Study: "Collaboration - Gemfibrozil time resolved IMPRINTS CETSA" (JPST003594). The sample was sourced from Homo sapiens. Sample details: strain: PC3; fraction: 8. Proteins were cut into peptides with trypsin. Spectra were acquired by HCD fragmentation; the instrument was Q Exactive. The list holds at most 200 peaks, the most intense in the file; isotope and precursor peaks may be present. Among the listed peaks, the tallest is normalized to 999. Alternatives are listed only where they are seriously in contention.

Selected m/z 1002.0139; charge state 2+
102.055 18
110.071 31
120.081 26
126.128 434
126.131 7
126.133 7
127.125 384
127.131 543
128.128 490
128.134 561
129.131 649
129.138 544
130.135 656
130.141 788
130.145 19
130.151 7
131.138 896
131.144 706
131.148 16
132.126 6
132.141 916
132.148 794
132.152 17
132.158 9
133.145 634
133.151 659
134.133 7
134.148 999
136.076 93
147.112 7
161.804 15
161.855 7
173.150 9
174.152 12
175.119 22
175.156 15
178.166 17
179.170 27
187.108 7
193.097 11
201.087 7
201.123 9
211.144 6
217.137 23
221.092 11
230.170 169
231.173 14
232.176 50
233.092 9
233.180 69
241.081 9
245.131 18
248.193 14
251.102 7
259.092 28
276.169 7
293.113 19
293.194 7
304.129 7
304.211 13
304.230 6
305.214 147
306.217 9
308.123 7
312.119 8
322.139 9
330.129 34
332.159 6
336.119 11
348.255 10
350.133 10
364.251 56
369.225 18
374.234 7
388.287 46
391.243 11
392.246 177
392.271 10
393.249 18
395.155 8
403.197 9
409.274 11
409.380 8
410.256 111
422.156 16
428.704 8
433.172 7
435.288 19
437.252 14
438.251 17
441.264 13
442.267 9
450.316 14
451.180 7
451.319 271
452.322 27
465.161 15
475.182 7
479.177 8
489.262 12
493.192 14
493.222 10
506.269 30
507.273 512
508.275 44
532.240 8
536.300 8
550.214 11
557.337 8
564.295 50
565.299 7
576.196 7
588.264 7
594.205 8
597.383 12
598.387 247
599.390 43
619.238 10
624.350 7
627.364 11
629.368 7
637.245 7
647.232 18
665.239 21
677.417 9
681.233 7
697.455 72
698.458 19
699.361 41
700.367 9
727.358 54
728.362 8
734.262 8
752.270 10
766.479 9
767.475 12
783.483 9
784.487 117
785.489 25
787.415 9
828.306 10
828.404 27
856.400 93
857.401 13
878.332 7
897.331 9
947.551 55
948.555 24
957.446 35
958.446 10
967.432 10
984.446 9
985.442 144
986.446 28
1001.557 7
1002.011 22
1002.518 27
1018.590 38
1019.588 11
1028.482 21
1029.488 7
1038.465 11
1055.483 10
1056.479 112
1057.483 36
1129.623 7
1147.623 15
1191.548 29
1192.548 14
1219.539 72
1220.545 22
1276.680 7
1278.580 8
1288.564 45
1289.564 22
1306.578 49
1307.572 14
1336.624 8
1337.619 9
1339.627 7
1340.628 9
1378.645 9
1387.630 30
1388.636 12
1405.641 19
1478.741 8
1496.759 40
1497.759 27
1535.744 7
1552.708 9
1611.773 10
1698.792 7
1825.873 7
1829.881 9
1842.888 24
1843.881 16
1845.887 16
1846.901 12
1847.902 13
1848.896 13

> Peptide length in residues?
It has 12 residues.

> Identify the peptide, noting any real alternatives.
{"(+304.21)-SN(+0.98)GYEEAYSVFK(+304.21)": "very strong"}

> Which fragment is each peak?
451.319 → y1
598.387 → y2
697.455 → y3
784.487 → y4
947.551 → y5
1018.590 → y6
1147.623 → y7
1276.680 → y8
1496.759 → y10
1611.773 → y11
392.246 → b1
507.273 → b2
564.295 → b3
727.358 → b4
856.400 → b5
985.442 → b6
1056.479 → b7
1219.539 → b8
1306.578 → b9
1405.641 → b10
1552.708 → b11
766.479 → y4-18
1129.623 → y7-18
1478.741 → y10-18
489.262 → b2-18
967.432 → b6-18
1038.465 → b7-18
1288.564 → b9-18
1387.630 → b10-18
364.251 → a1
536.300 → a3
699.361 → a4
828.404 → a5
957.446 → a6
1028.482 → a7
1191.548 → a8
1278.580 → a9
1002.011 → parent(2+)
187.108 → int. SV
193.097 → int. GY-28
201.087 → int. EA
221.092 → int. GY
233.092 → int. YS-18
241.081 → int. EE-18
251.102 → int. YS
259.092 → int. EE
293.113 → int. YE
304.129 → int. AYS-18
312.119 → int. EEA-18
322.139 → int. AYS
330.129 → int. EEA
336.119 → int. N(+0.98)GY
350.133 → int. GYE
422.156 → int. YEE
451.180 → int. EAYS
465.161 → int. N(+0.98)GYE
479.177 → int. GYEE
493.192 → int. YEEA
102.055 → imm(E)
120.081 → imm(F)
136.076 → imm(Y)
305.214 → whole tag
126.128 → reporter ion
126.131 → reporter ion
126.133 → reporter ion
127.125 → reporter ion
127.131 → reporter ion
128.128 → reporter ion
128.134 → reporter ion
129.131 → reporter ion
129.138 → reporter ion
130.135 → reporter ion
130.141 → reporter ion
130.145 → reporter ion
131.138 → reporter ion
131.144 → reporter ion
131.148 → reporter ion
132.141 → reporter ion
132.148 → reporter ion
132.152 → reporter ion
133.145 → reporter ion
133.151 → reporter ion
134.148 → reporter ion
306.217 → whole tag 13C
393.249 → b1 13C
452.322 → y1 13C
508.275 → b2 13C
565.299 → b3 13C
599.390 → y2 13C
698.458 → y3 13C
700.367 → a4 13C
728.362 → b4 13C
785.489 → y4 13C
857.401 → b5 13C
948.555 → y5 13C
958.446 → a6 13C
986.446 → b6 13C
1002.518 → parent(2+) 13C
1019.588 → y6 13C
1029.488 → a7 13C
1057.483 → b7 13C
1192.548 → a8 13C
1220.545 → b8 13C
1289.564 → b9-18 13C
1307.572 → b9 13C
1388.636 → b10-18 13C
1497.759 → y10 13C

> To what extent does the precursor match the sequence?
We calculate m/z 1002.0163, so the error is -2.4 ppm.